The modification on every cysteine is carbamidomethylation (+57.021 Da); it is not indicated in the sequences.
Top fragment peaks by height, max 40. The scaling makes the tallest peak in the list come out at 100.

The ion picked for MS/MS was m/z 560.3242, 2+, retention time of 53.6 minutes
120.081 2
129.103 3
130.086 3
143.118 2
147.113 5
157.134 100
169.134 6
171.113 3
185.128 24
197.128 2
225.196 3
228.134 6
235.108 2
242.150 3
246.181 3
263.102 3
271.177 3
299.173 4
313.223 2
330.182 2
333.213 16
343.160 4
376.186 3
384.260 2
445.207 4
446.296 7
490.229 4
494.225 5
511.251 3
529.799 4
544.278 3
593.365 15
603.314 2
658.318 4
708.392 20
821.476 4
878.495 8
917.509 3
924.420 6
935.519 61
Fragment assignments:
ion	m/z
y1	147.113
y2	246.181
y3	333.213
y4	446.296
y5	593.365
y6	708.392
y7	821.476
y8	878.495
y9	935.519
b2	185.128
b3	242.150
b4	299.173
y1-H2O	129.103
y1-NH3	130.086
y9-H2O	917.509
a2	157.134
a4	271.177
int LG-CO	143.118
int LG	171.113
int LGG	228.134
int DF-CO	235.108
int DF	263.102
int GGLD	343.160
int LDF	376.186
imm(F)	120.081
Candidates:
* ALGGLDFLSVK, 99%
PTMs: none; Formula: C52H86N12O15; Calculated monoisotopic mass: 1118.6336 Da; Error: +0.3 ppm; Explained intensity: 85%; Backbone bonds with an ion: 9 of 10; Protein: T-cell surface glycoprotein CD1b (CD1B, P29016); Position in protein: 135-145; Species: Homo sapiens; Neutral mass: 1118.634 Da; Residues whose order the peaks leave open: A1-L2

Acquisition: Sample source (organism): Homo sapiens. Fragmentation used: HCD.